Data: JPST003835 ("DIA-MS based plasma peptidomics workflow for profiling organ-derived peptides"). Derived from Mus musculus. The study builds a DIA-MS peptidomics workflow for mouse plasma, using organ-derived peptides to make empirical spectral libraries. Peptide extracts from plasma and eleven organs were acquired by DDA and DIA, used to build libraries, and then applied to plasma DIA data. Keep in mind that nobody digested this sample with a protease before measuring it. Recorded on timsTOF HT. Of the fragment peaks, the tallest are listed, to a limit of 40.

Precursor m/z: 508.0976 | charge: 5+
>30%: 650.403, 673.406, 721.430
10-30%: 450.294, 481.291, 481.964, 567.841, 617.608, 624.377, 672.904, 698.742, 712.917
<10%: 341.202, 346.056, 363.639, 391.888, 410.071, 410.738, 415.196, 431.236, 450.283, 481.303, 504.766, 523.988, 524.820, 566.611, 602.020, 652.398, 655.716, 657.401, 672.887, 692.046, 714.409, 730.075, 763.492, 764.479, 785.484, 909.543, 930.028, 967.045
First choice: ALMQKFTFKPPINEKLSLKFR (almost certain)
Formula: C120H194N30O28S
Calculated mass: 2535.4400 Da
Precursor mass error: +4.6 ppm
Bonds covered: 10 of 20
Assignments: 450.283 y(3), 650.403 y(5), 763.492 y(6), 567.841 y(9)^2, 624.377 y(10)^2, 672.904 y(11)^2, 721.430 y(12)^2, 481.291 y(12)^3, 785.484 y(13)^2, 523.988 y(13)^3, 909.543 y(15)^2, 655.716 y(16)^3, 712.917 y(12)-NH3^2